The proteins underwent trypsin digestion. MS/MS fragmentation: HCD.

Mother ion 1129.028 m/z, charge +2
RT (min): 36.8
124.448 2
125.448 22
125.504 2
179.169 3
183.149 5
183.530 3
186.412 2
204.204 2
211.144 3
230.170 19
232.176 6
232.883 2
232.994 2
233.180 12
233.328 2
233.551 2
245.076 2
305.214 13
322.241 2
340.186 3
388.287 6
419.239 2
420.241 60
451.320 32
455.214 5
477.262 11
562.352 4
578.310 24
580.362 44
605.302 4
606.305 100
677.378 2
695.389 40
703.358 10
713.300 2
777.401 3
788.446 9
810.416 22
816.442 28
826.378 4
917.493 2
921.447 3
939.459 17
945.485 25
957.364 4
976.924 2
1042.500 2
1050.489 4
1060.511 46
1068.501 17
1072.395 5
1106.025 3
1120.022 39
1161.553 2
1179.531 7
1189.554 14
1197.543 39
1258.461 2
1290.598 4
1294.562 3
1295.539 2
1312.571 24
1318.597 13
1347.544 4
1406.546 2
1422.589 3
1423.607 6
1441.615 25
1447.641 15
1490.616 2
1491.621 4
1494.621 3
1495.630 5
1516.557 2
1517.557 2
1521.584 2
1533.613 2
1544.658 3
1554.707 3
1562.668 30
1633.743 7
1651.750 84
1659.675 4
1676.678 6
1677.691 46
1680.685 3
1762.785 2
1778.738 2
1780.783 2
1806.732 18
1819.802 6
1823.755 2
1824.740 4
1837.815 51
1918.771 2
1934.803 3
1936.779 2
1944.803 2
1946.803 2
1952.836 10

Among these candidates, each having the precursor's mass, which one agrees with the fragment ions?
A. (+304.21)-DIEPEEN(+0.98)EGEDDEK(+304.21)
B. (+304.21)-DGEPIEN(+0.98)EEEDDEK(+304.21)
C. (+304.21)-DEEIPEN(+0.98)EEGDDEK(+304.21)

(+304.21)-DGEPIEN(+0.98)EEEDDEK(+304.21) (B).

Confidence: secure, 99%
Fragment annotation:
| m/z | ion |
|---|---|
| 183.149 | internal-PI-CO |
| 211.144 | internal-PI |
| 245.076 | internal-EN(+0.98) |
| 305.214 | intact tag |
| 340.186 | internal-EPI |
| 420.241 | b(1)+ |
| 451.320 | y(1)+ |
| 455.214 | internal-PIEN(+0.98) |
| 477.262 | b(2)+ |
| 562.352 | y(2)-H2O+ |
| 578.310 | a(3)+ |
| 580.362 | y(2)+ |
| 606.305 | b(3)+ |
| 677.378 | y(3)-H2O+ |
| 695.389 | y(3)+ |
| 703.358 | b(4)+ |
| 713.300 | internal-PIEN(+0.98)EE |
| 788.446 | a(5)+ |
| 810.416 | y(4)+ |
| 816.442 | b(5)+ |
| 826.378 | y(11)++ |
| 917.493 | a(6)+ |
| 921.447 | y(5)-H2O+ |
| 939.459 | y(5)+ |
| 945.485 | b(6)+ |
| 1042.500 | b(7)-H2O+ |
| 1050.489 | y(6)-H2O+ |
| 1060.511 | b(7)+ |
| 1068.501 | y(6)+ |
| 1120.022 | p-H2O++ |
| 1161.553 | a(8)+ |
| 1179.531 | y(7)-H2O+ |
| 1189.554 | b(8)+ |
| 1197.543 | y(7)+ |
| 1290.598 | a(9)+ |
| 1294.562 | y(8)-H2O+ |
| 1295.539 | y(8)-NH3+ |
| 1312.571 | y(8)+ |
| 1318.597 | b(9)+ |
| 1423.607 | y(9)-H2O+ |
| 1441.615 | y(9)+ |
| 1447.641 | b(10)+ |
| 1544.658 | b(11)-H2O+ |
| 1554.707 | y(10)+ |
| 1562.668 | b(11)+ |
| 1633.743 | y(11)-H2O+ |
| 1651.750 | y(11)+ |
| 1659.675 | b(12)-H2O+ |
| 1677.691 | b(12)+ |
| 1762.785 | y(12)-H2O+ |
| 1778.738 | a(13)+ |
| 1780.783 | y(12)+ |
| 1806.732 | b(13)+ |
| 1819.802 | y(13)-H2O+ |
| 1837.815 | y(13)+ |